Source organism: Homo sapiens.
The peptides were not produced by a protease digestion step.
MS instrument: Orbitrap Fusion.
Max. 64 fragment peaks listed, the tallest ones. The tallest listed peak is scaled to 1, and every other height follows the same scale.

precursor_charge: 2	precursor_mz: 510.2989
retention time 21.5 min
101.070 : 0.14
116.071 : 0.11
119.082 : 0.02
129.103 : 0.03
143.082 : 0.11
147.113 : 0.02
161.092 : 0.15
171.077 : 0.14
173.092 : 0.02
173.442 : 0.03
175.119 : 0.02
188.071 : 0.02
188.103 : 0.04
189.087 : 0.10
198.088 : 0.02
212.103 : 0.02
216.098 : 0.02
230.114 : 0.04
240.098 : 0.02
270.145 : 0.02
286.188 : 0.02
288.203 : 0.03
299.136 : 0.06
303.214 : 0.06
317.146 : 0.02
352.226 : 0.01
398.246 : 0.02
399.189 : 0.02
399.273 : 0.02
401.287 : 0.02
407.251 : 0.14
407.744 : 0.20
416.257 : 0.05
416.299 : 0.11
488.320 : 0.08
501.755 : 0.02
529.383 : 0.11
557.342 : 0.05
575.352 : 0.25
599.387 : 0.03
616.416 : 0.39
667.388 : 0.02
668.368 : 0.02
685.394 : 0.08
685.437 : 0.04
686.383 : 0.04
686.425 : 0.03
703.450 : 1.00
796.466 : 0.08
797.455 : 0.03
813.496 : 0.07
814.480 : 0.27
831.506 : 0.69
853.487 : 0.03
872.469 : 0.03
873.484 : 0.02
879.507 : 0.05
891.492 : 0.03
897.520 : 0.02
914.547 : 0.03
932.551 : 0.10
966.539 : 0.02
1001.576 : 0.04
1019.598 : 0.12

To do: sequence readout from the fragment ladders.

Precursor record: m/z 510.2989 | charge 2+ | neutral mass 1018.583 Da.

From the C-terminus, the y series, with water plus one proton (19.018) as its origin:
y1 147.113: +128.095 = K
y2 303.214: +156.101 = R
y3 416.299: +113.085 = L/I
y4 529.383: +113.084 = L/I
y5 616.416: +87.033 = S
y6 703.450: +87.034 = S
y7 831.506: +128.056 = Q
y8 932.551: +101.045 = T
What remains between the final y ion and the whole peptide (MH+)? 87.04 = S

b ions read from the N-terminal end; the starting point is a proton (1.007):
b2 189.087: +188.080 = maybe G + M, or S + T; order not shown
b3 317.146: +128.059 = Q
b(n) 873.484: +556.338 = an open gap
Subtracting water and the last b ion from MH+: 128.10 = K

Calculated mass 1018.577 Da; matched peptide STQSSLLRK. The steps do not tell L from I, so the letters chosen there are not shown by the ladders.

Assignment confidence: secure, 99%
Explained peaks:
ion	m/z
y6	703.450
y7	831.506
y5	616.416
y7-NH3	814.480
y7-NH3^2	407.744
a2	161.092
y7-H2O^2	407.251
b2-H2O	171.077
Imm-Q	101.070
y4	529.383
y3	416.299
y8	932.551
b2	189.087
y7-H2O	813.496
b3-H2O	299.136
y2	303.214
y7^2	416.257
y6-H2O	685.437
internal TQ	230.114
internal QS-CO	188.103
y6-NH3	686.425
y1-H2O	129.103
y8-H2O	914.547
y5-NH3	599.387
y2-NH3	286.188
internal QS	216.098
y3-NH3	399.273
b3	317.146
b8	873.484
internal TQ-H2O	212.103
y1	147.113
internal QS-H2O	198.088
y6^2	352.226